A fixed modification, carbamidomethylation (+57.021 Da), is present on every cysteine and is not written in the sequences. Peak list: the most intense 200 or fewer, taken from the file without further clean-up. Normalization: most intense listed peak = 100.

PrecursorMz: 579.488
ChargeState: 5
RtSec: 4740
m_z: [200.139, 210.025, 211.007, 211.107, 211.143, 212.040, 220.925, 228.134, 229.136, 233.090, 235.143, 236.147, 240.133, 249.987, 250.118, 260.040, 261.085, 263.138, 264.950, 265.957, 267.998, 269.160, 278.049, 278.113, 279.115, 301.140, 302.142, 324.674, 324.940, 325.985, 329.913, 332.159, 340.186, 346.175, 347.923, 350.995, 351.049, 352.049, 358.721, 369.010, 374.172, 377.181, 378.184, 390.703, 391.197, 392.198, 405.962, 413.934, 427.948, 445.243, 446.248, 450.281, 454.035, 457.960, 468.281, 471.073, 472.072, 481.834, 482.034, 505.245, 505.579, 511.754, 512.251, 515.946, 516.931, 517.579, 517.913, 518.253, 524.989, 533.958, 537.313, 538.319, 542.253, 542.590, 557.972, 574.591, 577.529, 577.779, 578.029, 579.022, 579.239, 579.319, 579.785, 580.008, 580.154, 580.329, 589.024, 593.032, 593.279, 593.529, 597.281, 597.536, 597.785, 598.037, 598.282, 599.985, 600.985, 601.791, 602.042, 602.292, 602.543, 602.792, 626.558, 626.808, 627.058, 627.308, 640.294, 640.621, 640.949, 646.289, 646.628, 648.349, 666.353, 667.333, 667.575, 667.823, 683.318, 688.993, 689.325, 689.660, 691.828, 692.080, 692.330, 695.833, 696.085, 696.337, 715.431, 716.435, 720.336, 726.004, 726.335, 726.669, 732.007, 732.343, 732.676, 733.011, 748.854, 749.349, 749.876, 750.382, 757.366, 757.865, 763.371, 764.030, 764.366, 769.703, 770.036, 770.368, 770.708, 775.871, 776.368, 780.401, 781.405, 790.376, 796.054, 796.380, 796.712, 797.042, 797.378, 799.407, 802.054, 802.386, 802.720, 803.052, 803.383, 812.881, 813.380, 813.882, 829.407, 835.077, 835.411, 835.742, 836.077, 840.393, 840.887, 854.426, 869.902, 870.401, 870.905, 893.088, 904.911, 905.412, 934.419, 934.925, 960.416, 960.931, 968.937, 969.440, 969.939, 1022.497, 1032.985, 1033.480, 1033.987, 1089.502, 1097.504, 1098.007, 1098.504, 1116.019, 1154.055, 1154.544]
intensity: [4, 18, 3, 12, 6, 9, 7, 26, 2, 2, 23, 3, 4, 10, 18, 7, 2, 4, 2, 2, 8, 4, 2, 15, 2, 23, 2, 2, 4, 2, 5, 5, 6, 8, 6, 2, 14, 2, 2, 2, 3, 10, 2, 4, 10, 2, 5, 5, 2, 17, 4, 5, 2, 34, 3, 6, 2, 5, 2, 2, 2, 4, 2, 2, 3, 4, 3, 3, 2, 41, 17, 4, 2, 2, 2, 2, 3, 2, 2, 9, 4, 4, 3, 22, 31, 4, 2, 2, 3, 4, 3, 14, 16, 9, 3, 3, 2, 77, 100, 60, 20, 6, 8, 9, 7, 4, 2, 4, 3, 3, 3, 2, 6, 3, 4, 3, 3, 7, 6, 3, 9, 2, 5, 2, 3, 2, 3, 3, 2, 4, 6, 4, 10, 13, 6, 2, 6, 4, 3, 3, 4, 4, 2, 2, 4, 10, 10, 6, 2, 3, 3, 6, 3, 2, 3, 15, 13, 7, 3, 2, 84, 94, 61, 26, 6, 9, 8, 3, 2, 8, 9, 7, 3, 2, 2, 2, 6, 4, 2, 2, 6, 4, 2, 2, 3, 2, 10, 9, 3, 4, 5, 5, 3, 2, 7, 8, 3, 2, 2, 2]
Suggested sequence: LNYVPLEKQEEERQDGGQNESFKR (prob. 99%)
Monoisotopic mass: 2892.4002 Da | Intensity explained: 38% | Bonds covered: 15 of 23 | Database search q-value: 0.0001 | Species: Homo sapiens | Measured neutral mass: 2892.404 Da | Order not fixed by the main ion series: L1-N2, E12-D15, G16-Q18, F22-R24
Peaks accounted for:
ion	m/z
a2	200.139
b2-17	211.107
b2	228.134
b2 isotope	229.136
y4^2	269.160
y5-18^2	324.674
int PLE	340.186
b3-17	374.172
int NYV	377.181
int NYV isotope	378.184
y6^2	390.703
b3	391.197
b3 isotope	392.198
y3	450.281
int PLEK	468.281
y9^2	511.754
y9^2 isotope	512.251
y13^3	517.579
y13^3 isotope	517.913
y4	537.313
y4 isotope	538.319
y16^3	646.289
y16^3 isotope	646.628
y5-18	648.349
y5	666.353
y17^3	688.993
y17^3 isotope	689.325
y17^3 2nd isotope	689.660
y18^3	732.007
y18^3 isotope	732.343
y18^3 2nd isotope	732.676
y18^3 3rd isotope	733.011
y6-17	763.371
y19^3	769.703
y19^3 isotope	770.036
y19^3 2nd isotope	770.368
y19^3 3rd isotope	770.708
y13^2	775.871
y13^2 isotope	776.368
y6	780.401
y6 isotope	781.405
y20^3	802.054
y20^3 isotope	802.386
y20^3 2nd isotope	802.720
y20^3 3rd isotope	803.052
y21^3	835.077
y21^3 isotope	835.411
y21^3 2nd isotope	835.742
y21^3 3rd isotope	836.077
y14^2	840.393
y14^2 isotope	840.887
y15^2	904.911
y15^2 isotope	905.412
y16-17^2	960.416
y16^2	968.937
y16^2 isotope	969.440
y16^2 2nd isotope	969.939
y9	1022.497
y17^2	1032.985
y17^2 isotope	1033.480
y17^2 2nd isotope	1033.987
y18^2	1097.504
y18^2 isotope	1098.007
y18^2 2nd isotope	1098.504
y19^2	1154.055

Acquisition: Species in the dataset: Homo sapiens and Mus musculus. Enzyme: trypsin. Data were collected on Q Exactive.